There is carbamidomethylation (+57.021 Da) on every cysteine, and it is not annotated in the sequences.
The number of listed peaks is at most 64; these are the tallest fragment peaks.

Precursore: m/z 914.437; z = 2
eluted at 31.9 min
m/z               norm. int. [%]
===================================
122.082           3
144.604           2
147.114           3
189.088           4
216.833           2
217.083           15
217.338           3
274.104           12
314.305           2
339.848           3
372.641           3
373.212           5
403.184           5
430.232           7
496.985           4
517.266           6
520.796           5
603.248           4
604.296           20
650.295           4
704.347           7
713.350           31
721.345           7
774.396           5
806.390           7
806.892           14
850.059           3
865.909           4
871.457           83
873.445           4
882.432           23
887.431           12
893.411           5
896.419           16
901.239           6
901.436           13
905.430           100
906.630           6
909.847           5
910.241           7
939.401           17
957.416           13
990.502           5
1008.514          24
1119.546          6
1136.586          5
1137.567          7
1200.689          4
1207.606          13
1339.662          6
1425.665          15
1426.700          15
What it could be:
* SEGLSM(ox)AQHPGLSSGPEK	almost certain, 99%
Chemical formula: C75H122N22O29S
Share of listed intensity explained: 65%
Neutral mass: 1826.859 Da
Assignments: 147.114 -> y1 | 373.212 -> y3 | 430.232 -> y4 | 517.266 -> y5 | 604.296 -> y6 | 774.396 -> y8 | 871.457 -> y9 | 1008.514 -> y10 | 1136.586 -> y11 | 1207.606 -> y12 | 721.345 -> y14++ | 806.390 -> y16++ | 217.083 -> b2 | 274.104 -> b3 | 957.416 -> b9 | 990.502 -> y10-H2O | 1119.546 -> y11-NH3 | 603.248 -> b6-H2O | 893.411 -> b9-CH4SO | 939.401 -> b9-H2O | 189.088 -> a2 | 882.432 -> parent-CH4SO++ | 905.430 -> parent-H2O++

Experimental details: Sample organism: Homo sapiens. The protease here was trypsin. Peptide fragmentation: HCD.